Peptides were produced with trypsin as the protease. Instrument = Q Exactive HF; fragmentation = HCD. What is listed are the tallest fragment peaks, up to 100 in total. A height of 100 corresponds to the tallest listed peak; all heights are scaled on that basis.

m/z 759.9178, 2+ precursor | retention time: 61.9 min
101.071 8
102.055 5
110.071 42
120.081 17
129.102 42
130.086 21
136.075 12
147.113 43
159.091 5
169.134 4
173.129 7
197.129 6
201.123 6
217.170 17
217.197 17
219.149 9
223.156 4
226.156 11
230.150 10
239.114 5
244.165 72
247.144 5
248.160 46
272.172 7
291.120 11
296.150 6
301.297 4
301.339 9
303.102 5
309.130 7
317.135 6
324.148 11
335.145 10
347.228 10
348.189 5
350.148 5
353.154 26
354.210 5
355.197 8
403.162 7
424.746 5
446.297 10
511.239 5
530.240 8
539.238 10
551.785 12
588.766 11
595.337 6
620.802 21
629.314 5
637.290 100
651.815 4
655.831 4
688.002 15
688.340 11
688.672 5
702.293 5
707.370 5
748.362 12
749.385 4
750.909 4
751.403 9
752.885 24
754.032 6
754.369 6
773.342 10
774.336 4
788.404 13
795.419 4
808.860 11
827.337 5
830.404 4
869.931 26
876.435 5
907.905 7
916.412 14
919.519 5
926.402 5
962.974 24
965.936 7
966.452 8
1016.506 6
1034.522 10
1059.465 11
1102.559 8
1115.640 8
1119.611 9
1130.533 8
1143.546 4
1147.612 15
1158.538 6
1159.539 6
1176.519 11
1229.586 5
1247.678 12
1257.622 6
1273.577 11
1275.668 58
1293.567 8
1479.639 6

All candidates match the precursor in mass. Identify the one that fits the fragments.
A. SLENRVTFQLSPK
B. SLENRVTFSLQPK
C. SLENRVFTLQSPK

B fits best.

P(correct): 0.99
Assigned peaks: Imm-Q = 101.071, Imm-E = 102.055, Imm-F = 120.081, y1-H2O+ = 129.102, y1-NH3+ = 130.086, y1+ = 147.113, a2+ = 173.129, b2+ = 201.123, y2-H2O+ = 226.156, y2+ = 244.165, int VTF = 348.189, y3-H2O+ = 354.210, y3-NH3+ = 355.197, y10++ = 595.337, precursor-H2O++ = 750.909, precursor-NH3++ = 751.403, y8+ = 919.519, b9-H2O+ = 1016.506, b9+ = 1034.522, a10+ = 1119.611, b10+ = 1147.612, a11+ = 1247.678, b11+ = 1275.668
Likely interfering peptide: NTHWYAPPERTESFDVVTK (3+), giving y2+ = 248.160, y3+ = 347.228, b3+ = 353.154, y4+ = 446.297, b4+ = 539.238, y7+ = 795.419